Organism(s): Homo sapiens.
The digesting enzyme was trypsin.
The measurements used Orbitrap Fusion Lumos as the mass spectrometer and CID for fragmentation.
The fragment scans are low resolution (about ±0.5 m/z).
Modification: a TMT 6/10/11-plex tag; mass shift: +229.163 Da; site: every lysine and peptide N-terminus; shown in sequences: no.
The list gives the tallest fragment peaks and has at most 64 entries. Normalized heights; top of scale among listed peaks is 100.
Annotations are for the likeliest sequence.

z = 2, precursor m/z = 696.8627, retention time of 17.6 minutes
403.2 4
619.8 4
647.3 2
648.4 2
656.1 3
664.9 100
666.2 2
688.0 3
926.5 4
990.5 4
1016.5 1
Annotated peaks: 403.2 [y3+], 688.0 [precursor-H2O++], 990.5 [b7+], 1016.5 [y9+]
Plausible peptides:
1. M[Oxidation]SLNIADNNR - 0.60